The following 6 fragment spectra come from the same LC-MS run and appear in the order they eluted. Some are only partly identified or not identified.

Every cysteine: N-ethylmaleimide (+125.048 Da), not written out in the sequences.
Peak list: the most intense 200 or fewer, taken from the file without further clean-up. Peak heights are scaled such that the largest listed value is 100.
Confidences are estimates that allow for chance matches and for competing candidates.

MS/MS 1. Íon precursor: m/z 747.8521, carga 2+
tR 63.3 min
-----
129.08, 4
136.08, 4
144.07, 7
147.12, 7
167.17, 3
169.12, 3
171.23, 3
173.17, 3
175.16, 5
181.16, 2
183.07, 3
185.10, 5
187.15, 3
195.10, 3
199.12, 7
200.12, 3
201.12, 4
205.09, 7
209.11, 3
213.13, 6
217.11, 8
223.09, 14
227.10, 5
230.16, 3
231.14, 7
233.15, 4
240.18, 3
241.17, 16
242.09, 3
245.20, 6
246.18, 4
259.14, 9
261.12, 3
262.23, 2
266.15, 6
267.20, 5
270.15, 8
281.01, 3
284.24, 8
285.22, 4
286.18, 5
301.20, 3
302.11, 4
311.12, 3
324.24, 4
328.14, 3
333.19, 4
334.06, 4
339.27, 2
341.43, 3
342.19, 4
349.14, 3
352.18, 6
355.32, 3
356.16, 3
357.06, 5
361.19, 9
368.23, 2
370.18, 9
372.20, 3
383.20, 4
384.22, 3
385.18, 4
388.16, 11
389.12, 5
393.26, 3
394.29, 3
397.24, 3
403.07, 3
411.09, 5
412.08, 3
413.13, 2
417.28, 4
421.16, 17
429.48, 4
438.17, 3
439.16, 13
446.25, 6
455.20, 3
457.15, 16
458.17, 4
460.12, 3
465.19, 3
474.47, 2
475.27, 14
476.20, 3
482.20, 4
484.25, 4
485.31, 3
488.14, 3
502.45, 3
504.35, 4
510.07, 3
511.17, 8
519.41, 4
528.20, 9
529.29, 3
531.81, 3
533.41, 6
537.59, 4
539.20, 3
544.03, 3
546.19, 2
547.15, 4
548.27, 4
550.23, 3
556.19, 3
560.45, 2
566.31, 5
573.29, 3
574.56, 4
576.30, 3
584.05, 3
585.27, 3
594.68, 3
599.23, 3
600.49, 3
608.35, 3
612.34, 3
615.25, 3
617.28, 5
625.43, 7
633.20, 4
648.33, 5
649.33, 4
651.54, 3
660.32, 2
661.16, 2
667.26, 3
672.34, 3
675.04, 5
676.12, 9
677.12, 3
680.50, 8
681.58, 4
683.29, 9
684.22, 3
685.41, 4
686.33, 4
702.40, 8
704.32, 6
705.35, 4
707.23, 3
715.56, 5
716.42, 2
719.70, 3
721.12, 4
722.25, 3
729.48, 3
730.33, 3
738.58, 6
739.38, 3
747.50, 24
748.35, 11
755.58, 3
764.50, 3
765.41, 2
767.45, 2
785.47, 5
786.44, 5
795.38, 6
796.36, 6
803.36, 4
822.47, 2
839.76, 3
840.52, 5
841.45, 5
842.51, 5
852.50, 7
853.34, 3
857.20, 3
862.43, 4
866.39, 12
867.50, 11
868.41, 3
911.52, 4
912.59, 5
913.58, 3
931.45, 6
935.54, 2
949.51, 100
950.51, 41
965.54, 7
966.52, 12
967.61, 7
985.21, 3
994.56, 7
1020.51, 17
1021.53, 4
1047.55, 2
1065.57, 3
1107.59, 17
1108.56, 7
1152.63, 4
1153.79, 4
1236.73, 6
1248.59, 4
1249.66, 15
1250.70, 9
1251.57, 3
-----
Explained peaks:
147.12,y(1)+ +K
333.19,y(3)+ +SV
446.25,y(4)+ +L
533.41,y(5)+ +S
680.50,y(6)+ +F
852.50,y(8)+ +GD
949.51,y(9)+ +P
1020.51,y(10)+ +A
1107.59,y(11)+ +S
259.14,b(2)+ +[Acetyl]-ES
388.16,b(3)+ +E
546.19,b(5)+ +SA
1249.66,b(12)+
241.17,b(2)-H2O+
370.18,b(3)-H2O+
457.15,b(4)-H2O+
528.20,b(5)-H2O+
144.07,a(1)+
231.14,a(2)+
615.25,a(6)+
475.27,b(4)+ or y(9)++
458.17,b(4)-H2O+ 13C
529.29,b(5)-H2O+ 13C
681.58,y(6)+ 13C
853.34,y(8)+ 13C
950.51,y(9)+ 13C
1021.53,y(10)+ 13C
1108.56,y(11)+ 13C
1250.70,b(12)+ 13C
First choice: [Acetyl]-ESESAPGDFSLSVK - 75%

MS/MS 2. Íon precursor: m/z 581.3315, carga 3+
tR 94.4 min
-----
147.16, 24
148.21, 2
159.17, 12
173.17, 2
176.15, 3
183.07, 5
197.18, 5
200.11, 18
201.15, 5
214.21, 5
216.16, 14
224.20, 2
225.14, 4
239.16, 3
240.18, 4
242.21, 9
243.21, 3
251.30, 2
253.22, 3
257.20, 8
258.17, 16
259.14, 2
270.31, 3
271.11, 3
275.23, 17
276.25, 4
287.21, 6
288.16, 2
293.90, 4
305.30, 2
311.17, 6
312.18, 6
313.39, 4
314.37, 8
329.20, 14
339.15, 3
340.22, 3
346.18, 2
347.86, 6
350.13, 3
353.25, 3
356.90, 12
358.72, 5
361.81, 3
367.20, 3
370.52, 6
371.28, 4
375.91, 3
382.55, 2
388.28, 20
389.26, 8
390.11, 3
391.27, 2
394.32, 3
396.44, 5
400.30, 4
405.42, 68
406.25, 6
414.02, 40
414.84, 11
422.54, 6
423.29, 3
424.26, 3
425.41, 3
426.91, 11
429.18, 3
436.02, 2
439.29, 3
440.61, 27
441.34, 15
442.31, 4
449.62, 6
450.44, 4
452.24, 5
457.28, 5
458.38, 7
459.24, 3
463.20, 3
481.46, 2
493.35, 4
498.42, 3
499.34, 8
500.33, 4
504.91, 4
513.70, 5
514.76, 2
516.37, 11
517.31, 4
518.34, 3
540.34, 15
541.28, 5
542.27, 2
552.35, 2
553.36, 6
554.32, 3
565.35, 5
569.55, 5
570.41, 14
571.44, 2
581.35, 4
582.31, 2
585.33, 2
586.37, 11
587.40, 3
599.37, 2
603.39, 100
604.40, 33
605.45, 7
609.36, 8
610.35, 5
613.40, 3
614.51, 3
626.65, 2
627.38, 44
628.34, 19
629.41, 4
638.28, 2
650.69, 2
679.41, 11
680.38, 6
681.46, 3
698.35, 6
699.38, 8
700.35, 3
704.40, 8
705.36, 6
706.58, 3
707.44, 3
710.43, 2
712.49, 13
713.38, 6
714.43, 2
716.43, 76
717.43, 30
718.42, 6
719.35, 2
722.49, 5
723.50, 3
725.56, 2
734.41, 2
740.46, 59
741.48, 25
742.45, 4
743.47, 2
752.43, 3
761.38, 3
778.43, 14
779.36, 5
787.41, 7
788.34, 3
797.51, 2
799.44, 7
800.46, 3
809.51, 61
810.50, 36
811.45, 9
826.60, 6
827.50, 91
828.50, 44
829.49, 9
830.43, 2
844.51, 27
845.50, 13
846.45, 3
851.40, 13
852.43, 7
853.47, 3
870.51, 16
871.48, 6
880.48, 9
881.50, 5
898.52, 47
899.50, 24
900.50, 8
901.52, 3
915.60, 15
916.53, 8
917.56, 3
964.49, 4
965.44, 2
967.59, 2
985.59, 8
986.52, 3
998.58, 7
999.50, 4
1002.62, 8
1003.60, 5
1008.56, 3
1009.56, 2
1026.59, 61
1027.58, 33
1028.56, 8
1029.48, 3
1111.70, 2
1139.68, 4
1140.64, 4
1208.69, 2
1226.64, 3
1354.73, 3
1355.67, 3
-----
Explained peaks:
147.16,y(1)+ +K
275.23,y(2)+ +Q
388.28,y(3)+ +L
516.37,y(4)+ +Q
603.39,y(5)+ +S
716.43,y(6)+ +L
844.51,y(7)+ +Q
915.60,y(8)+ +A
1002.62,y(9)+ +S
425.41,b(3)+ +[Acetyl]-IRI
540.34,b(4)+ +D
627.38,b(5)+ +S
314.37,b(5)++
740.46,b(6)+ +L
827.50,b(7)+ +S
898.52,b(8)+ +A
1026.59,b(9)+ +Q
1139.68,b(10)+ +L
570.41,b(10)++
1226.64,b(11)+ +S
1354.73,b(12)+ +Q
257.20,y(2)-H2O+
258.17,y(2)-NH3+
586.37,y(5)-NH3+
699.38,y(6)-NH3+
609.36,b(5)-H2O+
722.49,b(6)-H2O+
809.51,b(7)-H2O+
405.42,b(7)-H2O++
880.48,b(8)-H2O+
712.49,a(6)+
414.02,b(7)++ or y(7)-H2O++
517.31,y(4)+ 13C
541.28,b(4)+ 13C
587.40,y(5)-NH3+ 13C
604.40,y(5)+ 13C
628.34,b(5)+ 13C
700.35,y(6)-NH3+ 13C
717.43,y(6)+ 13C
741.48,b(6)+ 13C
810.50,b(7)-H2O+ 13C
828.50,b(7)+ 13C
845.50,y(7)+ 13C
899.50,b(8)+ 13C
916.53,y(8)+ 13C
1003.60,y(9)+ 13C
1027.58,b(9)+ 13C
1355.67,b(12)+ 13C
First choice: [Acetyl]-IRIDSLSAQLSQLQK - 80%

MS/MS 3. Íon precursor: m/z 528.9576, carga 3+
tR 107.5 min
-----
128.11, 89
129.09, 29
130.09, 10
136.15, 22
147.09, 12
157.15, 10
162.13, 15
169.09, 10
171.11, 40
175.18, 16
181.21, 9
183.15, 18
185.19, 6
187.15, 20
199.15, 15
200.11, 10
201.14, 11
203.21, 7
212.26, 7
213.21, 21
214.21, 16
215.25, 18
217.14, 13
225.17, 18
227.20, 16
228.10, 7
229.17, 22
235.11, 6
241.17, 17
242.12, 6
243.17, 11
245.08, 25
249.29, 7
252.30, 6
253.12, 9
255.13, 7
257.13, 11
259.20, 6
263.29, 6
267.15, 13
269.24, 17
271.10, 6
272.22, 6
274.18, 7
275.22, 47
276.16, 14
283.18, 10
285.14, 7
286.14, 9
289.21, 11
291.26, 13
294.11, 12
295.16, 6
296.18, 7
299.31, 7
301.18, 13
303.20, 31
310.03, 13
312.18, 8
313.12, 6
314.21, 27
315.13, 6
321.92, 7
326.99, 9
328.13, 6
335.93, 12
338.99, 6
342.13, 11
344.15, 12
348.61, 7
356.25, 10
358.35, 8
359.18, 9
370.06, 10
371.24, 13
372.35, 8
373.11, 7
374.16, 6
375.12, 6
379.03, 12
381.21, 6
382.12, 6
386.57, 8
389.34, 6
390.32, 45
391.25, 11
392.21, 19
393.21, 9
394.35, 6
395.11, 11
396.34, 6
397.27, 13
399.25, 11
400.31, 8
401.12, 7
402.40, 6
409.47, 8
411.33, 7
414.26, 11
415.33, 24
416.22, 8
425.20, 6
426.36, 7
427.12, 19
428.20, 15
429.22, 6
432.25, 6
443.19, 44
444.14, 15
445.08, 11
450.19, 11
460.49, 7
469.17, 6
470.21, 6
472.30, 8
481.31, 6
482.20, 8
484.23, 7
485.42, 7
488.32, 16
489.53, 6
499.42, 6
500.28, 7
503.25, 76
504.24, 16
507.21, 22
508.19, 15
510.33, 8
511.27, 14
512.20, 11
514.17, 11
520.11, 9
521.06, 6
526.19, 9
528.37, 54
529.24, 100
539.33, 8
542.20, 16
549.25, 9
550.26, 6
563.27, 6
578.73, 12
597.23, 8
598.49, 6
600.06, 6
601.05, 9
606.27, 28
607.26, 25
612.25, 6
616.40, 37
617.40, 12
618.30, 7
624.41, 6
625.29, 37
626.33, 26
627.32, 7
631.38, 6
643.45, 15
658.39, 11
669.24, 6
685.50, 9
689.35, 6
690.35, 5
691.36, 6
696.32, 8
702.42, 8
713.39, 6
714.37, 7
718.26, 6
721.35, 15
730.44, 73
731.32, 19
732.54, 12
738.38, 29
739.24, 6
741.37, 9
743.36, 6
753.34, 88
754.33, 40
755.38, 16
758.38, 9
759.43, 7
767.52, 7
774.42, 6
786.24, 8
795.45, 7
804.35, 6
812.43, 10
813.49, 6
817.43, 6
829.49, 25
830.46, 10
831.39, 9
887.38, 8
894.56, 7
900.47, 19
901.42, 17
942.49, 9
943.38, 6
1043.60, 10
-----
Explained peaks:
175.18,y(1)+ +R
289.21,y(2)+ +N
390.32,y(3)+ +T
503.25,y(4)+ +L
616.40,y(5)+ +I
730.44,y(6)+ +N
829.49,y(7)+ +V
415.33,y(7)++
942.49,y(8)+ +I
1043.60,y(9)+ +T
199.15,b(2)+ +[Acetyl]-GV
314.21,b(3)+ +D
443.19,b(4)+ +E
485.42,b(9)++
157.15,y(1)-H2O+
713.39,y(6)-NH3+
296.18,b(3)-H2O+
425.20,b(4)-H2O+
625.29,b(6)-H2O+
738.38,b(7)-H2O+
171.11,a(2)+
286.14,a(3)+
391.25,y(3)+ 13C
444.14,b(4)+ 13C
504.24,y(4)+ 13C
617.40,y(5)+ 13C
731.32,y(6)+ 13C
739.24,b(7)-H2O+ 13C
830.46,y(7)+ 13C
943.38,y(8)+ 13C
First choice: [Acetyl]-GVDEVTIVNILTNR - 90%
Formula: C68H117N19O24 | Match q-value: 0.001 | Residues whose order the peaks leave open: G1-V2

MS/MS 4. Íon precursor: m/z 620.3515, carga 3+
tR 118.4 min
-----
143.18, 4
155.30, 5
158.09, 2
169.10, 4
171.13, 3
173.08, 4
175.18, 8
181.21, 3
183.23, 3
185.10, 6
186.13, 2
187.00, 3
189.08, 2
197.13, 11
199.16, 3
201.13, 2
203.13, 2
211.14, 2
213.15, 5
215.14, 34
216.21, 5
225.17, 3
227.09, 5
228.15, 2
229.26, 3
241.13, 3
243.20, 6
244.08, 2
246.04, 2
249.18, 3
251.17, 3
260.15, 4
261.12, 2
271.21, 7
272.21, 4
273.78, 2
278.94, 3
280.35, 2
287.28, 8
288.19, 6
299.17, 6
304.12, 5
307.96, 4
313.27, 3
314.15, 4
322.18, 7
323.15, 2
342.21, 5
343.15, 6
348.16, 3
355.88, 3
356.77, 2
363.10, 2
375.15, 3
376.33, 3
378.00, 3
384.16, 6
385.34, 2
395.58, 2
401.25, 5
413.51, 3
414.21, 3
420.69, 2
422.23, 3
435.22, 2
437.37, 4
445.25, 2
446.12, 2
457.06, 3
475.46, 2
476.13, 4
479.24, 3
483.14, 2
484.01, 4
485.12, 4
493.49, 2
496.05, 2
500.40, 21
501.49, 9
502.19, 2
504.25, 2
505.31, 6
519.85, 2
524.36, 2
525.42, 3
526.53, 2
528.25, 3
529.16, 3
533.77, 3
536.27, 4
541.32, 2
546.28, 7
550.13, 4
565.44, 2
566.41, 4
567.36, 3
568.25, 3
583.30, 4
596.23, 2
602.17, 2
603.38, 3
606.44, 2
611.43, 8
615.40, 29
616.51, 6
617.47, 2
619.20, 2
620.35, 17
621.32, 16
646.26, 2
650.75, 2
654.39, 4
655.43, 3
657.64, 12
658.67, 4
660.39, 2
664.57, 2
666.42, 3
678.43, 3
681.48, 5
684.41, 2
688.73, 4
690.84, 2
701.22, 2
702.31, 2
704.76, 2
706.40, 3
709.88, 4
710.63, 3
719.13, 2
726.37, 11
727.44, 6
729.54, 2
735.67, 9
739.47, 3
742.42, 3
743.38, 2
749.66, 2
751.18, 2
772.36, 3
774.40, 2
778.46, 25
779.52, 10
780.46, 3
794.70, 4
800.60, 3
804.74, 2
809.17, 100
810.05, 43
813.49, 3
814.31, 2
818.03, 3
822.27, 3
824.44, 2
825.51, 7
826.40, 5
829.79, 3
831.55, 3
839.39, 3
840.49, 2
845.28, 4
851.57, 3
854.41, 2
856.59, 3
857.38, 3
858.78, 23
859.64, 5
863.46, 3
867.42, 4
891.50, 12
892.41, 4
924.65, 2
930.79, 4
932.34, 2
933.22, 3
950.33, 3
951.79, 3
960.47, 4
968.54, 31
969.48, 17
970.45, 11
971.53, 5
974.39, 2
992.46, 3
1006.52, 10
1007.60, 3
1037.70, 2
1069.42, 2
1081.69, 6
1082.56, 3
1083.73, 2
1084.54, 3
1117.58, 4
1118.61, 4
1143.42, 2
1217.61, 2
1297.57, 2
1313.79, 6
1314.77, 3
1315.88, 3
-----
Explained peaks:
175.18,y(1)+ +R
500.40,y(4)+ +VLI
615.40,y(5)+ +D
778.46,y(6)+ +Y
891.50,y(7)+ +I
1006.52,y(8)+ +D
1313.79,y(11)+ +PPL
657.64,y(11)++
735.67,y(12)++ +R
809.17,y(13)++ +F
858.78,y(14)++ +V
243.20,b(2)+ +[Acetyl]-TV
546.28,b(4)+ +FR
968.54,b(8)+
1081.69,b(9)+ +I
726.37,y(12)-H2O++
215.14,a(2)+
501.49,y(4)+ 13C
616.51,y(5)+ 13C
779.52,y(6)+ 13C
892.41,y(7)+ 13C
969.48,b(8)+ 13C
1007.60,y(8)+ 13C
1082.56,b(9)+ 13C
1314.77,y(11)+ 13C
First choice: [Acetyl]-TVFRPPLDIYDVLIR - 85%
Formula: C88H139N21O23 | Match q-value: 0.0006 | Residues whose order the peaks leave open: P5-L7, V12-I14

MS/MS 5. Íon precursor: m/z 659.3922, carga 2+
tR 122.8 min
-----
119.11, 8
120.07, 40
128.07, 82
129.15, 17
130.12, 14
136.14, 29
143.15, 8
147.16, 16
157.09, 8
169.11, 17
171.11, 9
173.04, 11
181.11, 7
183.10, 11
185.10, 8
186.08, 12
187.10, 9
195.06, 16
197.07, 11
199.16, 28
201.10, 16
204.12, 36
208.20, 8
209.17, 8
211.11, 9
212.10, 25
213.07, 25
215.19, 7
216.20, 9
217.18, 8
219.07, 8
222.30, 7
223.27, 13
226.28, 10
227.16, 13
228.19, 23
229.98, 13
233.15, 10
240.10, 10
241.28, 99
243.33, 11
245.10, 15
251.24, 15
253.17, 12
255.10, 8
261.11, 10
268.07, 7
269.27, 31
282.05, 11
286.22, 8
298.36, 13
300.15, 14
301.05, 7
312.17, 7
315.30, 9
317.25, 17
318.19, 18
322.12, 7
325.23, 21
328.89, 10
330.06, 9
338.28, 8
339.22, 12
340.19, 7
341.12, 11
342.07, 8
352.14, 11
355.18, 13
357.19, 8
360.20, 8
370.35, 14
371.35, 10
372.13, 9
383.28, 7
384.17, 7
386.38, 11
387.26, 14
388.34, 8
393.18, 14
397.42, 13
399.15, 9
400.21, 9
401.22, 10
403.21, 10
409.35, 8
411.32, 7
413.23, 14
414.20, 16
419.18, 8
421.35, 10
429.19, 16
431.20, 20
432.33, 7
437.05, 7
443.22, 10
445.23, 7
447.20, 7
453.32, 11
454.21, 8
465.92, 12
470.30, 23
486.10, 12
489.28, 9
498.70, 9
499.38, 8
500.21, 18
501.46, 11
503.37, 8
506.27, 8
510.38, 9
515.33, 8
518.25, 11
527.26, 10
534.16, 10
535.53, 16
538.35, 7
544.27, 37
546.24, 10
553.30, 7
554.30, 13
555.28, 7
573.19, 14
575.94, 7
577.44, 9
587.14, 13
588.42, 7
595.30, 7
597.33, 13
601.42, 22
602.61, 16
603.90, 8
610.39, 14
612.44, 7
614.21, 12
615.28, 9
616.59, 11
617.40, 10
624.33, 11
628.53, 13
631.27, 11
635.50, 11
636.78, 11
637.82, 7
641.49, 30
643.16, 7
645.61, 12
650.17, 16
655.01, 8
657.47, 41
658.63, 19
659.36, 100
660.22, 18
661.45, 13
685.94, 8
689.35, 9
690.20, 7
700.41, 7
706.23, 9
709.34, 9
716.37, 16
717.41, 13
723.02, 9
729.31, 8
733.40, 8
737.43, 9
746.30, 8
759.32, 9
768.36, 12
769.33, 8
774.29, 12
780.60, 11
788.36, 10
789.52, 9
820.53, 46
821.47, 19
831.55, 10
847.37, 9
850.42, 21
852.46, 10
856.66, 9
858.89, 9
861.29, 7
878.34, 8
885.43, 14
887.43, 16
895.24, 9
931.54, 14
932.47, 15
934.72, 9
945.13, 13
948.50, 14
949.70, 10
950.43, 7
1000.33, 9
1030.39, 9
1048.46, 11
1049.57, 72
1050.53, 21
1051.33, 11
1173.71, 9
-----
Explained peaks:
147.16,y(1)+ +K
204.12,y(2)+ +G
317.25,y(3)+ +L
431.20,y(4)+ +N
544.27,y(5)+ +L
820.53,y(7)+ +YI
948.50,y(8)+ +Q
1049.57,y(9)+ +T
269.27,b(2)+ +[Acetyl]-LL
887.43,b(7)+
186.08,y(2)-H2O+
300.15,y(3)-NH3+
413.23,y(4)-H2O+
414.20,y(4)-NH3+
128.07,a(1)+
241.28,a(2)+
470.30,a(4)+
136.14,Imm-Y
432.33,y(4)+ 13C
821.47,y(7)+ 13C
949.70,y(8)+ 13C
1050.53,y(9)+ 13C
First choice: [Acetyl]-LLTQYILNLGK - 80%

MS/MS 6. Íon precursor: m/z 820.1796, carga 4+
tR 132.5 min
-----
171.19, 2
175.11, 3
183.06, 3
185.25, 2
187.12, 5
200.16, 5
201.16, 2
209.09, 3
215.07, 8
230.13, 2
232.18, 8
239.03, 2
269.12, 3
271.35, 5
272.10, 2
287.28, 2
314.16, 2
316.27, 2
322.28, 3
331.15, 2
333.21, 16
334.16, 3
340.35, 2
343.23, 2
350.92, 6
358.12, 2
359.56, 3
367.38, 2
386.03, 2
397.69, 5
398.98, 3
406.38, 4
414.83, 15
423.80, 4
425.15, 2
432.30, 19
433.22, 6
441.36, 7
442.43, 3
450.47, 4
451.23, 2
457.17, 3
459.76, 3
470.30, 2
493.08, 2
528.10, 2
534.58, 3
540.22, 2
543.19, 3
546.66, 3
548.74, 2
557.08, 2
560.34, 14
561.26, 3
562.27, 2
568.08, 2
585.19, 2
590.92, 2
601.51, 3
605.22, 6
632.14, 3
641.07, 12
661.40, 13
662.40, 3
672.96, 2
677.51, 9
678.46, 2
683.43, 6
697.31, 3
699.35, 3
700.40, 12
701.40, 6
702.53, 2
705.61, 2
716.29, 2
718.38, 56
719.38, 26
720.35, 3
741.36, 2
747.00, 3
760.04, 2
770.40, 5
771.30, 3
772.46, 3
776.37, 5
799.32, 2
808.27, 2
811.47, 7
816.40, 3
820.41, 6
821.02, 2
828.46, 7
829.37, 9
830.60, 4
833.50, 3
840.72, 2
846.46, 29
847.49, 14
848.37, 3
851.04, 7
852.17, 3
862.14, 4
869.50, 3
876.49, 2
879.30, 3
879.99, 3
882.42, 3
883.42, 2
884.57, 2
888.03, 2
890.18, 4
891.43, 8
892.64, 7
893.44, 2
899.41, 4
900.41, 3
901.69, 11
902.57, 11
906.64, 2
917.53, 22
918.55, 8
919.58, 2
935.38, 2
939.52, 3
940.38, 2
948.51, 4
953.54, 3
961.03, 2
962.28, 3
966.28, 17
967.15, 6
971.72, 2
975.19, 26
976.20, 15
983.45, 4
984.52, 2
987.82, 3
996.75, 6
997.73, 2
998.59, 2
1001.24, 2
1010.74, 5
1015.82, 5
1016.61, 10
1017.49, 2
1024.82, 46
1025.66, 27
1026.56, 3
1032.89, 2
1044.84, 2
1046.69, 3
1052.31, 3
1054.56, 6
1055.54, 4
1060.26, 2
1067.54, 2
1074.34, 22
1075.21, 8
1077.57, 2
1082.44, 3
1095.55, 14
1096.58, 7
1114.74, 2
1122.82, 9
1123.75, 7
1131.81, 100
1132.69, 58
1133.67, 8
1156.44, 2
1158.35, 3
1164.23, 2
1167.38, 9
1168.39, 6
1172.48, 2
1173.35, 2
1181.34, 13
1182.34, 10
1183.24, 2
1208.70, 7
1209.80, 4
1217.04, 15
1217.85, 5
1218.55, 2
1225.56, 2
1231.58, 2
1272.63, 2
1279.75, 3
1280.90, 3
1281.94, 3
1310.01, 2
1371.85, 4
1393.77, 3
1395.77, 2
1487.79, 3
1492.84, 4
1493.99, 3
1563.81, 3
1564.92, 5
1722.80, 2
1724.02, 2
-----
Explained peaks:
175.11,y(1)+ +R
232.18,y(2)+ +G
333.21,y(3)+ +T
432.30,y(4)+ +V
560.34,y(5)+ +Q
661.40,y(6)+ +T
718.38,y(7)+ +G
846.46,y(8)+ +Q
917.53,y(9)+ +A
1016.61,y(10)+ +V
776.37,b(7)+
891.43,b(8)+ +D
948.51,b(9)+ +G
1095.55,b(10)+ +F
1208.70,b(11)+ +I
1279.75,b(12)+ +A
1393.77,b(13)+ +N
1492.84,b(14)+ +V
1563.81,b(15)+ +A
901.69,b(17)++ +HT
975.19,b(18)++ +F
1024.82,b(19)++ +V
1074.34,b(20)++ +V
1131.81,b(21)++ +D
1181.34,b(22)++ +V
1217.04,b(23)++ +A
215.07,y(2)-NH3+
700.40,y(7)-H2O+
828.46,y(8)-H2O+
1077.57,b(10)-H2O+
1122.82,b(21)-H2O++
677.51,b(6)+ or b(19)-H2O+++
829.37,y(8)-NH3+ or y(24)-NH3+++
433.22,y(4)+ 13C
561.26,y(5)+ 13C
662.40,y(6)+ 13C
719.38,y(7)+ 13C
847.49,y(8)+ 13C
918.55,y(9)+ 13C
1017.49,y(10)+ 13C
1096.58,b(10)+ 13C
1209.80,b(11)+ 13C
1493.99,b(14)+ 13C
First choice: [Acetyl]-IDLGVHVDGFIANVAHTFVVDVAQGTQVTGR - 60%

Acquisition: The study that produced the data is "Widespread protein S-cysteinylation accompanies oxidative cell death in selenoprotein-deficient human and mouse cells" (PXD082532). Organisms in this study: Homo sapiens and Mus musculus. In situ TCA precipitation, lysis with NEM thiol blocking, acetone re-precipitation, in-gel trypsin digestion; C18 nanoLC 130-min gradient, Orbitrap Fusion Lumos with FAIMS (-40/-55/-70 V), DDA with HCD and ion-trap MS2. Sample conditions: extract: in-gel tryptic digest. Protein digestion was performed with trypsin. Tandem mass spectra were obtained on Orbitrap Fusion Lumos by means of HCD fragmentation. Low-resolution MS/MS; allow 0.5 m/z on fragment masses.